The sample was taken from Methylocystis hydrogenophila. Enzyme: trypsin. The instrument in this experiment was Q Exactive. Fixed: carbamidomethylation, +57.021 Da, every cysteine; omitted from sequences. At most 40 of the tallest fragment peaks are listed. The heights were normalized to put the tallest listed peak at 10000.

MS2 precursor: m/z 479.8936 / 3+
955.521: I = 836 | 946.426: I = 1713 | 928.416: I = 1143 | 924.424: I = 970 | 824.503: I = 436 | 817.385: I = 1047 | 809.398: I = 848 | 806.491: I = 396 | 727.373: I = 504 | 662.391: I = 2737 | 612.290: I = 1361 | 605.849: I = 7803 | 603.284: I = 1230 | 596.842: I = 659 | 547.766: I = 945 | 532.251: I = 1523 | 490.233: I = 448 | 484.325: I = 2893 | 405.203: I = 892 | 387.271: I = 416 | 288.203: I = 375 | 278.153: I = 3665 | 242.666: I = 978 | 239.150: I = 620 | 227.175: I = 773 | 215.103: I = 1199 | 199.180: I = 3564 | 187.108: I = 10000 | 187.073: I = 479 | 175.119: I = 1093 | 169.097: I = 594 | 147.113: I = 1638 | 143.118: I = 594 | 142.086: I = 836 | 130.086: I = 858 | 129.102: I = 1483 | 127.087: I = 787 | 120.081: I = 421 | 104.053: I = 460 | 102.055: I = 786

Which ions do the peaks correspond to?
102.055 imm. E, 104.053 imm. M, 129.102 y1-H2O, 130.086 y1-NH3, 147.113 y1, 187.073 internal EG, 187.108 a2, 215.103 b2, 278.153 y2, 405.203 y6(2+), 490.233 y4, 532.251 internal DYRP, 547.766 y9(2+), 603.284 y10-H2O(2+), 612.290 y10(2+), 809.398 y6, 924.424 y7

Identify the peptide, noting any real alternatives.
DVEGLDYRPDMK (0.99)